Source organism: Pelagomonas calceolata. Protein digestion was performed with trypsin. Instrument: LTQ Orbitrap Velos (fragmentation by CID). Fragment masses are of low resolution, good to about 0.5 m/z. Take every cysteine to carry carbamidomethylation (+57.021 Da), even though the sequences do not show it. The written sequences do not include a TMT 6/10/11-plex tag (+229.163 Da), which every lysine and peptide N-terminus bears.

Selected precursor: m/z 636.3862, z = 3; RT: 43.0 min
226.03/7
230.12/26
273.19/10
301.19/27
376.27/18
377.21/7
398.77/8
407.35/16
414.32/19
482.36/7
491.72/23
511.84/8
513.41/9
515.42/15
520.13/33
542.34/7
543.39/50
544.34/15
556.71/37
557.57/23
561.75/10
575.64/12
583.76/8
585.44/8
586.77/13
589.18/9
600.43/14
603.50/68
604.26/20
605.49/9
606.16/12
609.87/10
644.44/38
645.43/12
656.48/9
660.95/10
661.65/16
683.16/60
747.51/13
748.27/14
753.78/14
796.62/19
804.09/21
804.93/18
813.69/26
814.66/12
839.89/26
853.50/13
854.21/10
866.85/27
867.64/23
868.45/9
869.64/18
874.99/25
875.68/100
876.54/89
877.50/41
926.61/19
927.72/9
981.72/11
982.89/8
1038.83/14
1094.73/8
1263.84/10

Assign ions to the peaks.
813.69	y5
407.35	y5²⁺
981.72	y7 +PA
491.72	y7²⁺
1038.83	y8 +G
520.13	y8²⁺
1263.84	y10 +PQ
683.16	y11²⁺ +T
747.51	y12²⁺ +E
804.09	y13²⁺ +L
301.19	b1 +A
414.32	b2 +L
543.39	b3 +E
644.44	b4 +T
869.64	b6 +PQ
926.61	b7 +G
1094.73	b9 +PA
796.62	y5-NH3
482.36	y7-H2O²⁺
273.19	a1
515.42	a3 or y2-NH3
544.34	b3 isotope
814.66	y5 isotope
927.72	b7 isotope
982.89	y7 isotope

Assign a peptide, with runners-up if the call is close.
ALETPQGPAPALKR, 0.99

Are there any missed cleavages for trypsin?
missed=1; after K13.

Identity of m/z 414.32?
You are looking at b2 at m/z 414.32, which corresponds to the first 2 residues (AL), charge 1+.

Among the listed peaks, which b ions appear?
b1, b2, b3, b4, b6, b7 and b9.